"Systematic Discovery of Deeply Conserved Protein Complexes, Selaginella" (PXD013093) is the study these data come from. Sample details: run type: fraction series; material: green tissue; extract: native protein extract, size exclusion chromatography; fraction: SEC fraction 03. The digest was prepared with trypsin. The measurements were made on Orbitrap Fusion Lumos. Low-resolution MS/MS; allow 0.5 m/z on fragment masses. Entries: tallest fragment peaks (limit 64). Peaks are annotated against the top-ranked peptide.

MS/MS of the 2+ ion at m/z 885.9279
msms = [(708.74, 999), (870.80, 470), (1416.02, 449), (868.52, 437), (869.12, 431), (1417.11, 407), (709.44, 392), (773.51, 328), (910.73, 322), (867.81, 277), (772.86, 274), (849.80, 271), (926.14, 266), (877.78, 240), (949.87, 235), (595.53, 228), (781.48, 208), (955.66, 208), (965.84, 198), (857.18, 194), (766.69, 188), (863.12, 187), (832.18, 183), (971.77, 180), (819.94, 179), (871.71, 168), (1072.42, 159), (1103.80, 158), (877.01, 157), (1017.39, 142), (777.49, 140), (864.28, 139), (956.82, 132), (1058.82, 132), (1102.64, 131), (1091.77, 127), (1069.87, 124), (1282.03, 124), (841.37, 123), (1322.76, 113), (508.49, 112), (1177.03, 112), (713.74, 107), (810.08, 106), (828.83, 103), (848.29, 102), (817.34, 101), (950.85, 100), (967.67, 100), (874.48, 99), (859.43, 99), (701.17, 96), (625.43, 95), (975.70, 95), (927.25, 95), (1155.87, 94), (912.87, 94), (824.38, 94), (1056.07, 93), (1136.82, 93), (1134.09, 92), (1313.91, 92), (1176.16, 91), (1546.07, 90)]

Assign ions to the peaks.
y(3) 508.49 | y(4) 595.53 | y(11)++ 708.74 | y(5) 781.48 | y(6) 868.52 | p-H2O++ 877.01 | y(7) 955.66 | y(7) 13C 956.82 | y(8) 1102.64 | y(11) 1416.02 | y(11) 13C 1417.11

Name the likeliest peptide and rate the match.
LIEPSEFSSWSFWR
ID confidence: 99%
Also possible: none

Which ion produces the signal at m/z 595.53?
m/z 595.53: y(4), the last 4 residues (SFWR), charge 1+.